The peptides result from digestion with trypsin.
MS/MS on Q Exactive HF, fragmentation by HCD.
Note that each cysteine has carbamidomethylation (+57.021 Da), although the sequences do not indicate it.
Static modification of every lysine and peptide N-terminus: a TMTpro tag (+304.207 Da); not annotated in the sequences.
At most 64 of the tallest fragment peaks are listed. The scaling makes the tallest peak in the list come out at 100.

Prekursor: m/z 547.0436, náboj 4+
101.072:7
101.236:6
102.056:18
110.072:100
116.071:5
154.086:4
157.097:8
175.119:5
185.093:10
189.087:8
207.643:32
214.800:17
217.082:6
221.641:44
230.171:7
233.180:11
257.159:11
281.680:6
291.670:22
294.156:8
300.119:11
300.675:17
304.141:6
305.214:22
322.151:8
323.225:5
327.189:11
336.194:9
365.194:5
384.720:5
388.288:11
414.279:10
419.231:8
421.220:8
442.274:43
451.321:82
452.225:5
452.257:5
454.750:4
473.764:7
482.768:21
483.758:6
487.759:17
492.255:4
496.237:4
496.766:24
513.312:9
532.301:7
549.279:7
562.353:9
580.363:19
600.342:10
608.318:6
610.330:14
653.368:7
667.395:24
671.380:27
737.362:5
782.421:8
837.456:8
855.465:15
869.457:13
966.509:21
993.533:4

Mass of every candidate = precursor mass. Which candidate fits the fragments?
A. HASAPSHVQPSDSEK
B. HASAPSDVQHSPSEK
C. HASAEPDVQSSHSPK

Which one? A, HASAPSHVQPSDSEK. Matched b and y ion counts: 19 for A, 13 for B and 10 for C.

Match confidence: 0.99
Peak assignments: {"Q immonium": 101.072, "E immonium": 102.056, "H immonium": 110.072, "internal PS-CO": 157.097, "internal PS": 185.093, "internal SE-CO": 189.087, "internal SE": 217.082, "b1++": 221.641, "b2++": 257.159, "y2-H2O++": 281.680, "b3-H2O++": 291.670, "internal PSD": 300.119, "b3++": 300.675, "internal PSH-H2O": 304.141, "cleaved tag": 305.214, "internal PSH": 322.151, "b4-H2O++": 327.189, "b4++": 336.194, "internal HVQ": 365.194, "b5++": 384.720, "a1": 414.279, "b6-H2O++": 419.231, "internal PSHV": 421.220, "b1": 442.274, "y1": 451.321, "internal SHVQ": 452.225, "y6++": 483.758, "b7-H2O++": 487.759, "b7++": 496.766, "b2": 513.312, "internal PSHVQ": 549.279, "y2-H2O": 562.353, "y2": 580.363, "b3": 600.342, "b9++": 610.330, "b4-H2O": 653.368, "y3": 667.395, "b4": 671.380, "y4": 782.421, "b6-H2O": 837.456, "b6": 855.465, "y5": 869.457, "y6": 966.509}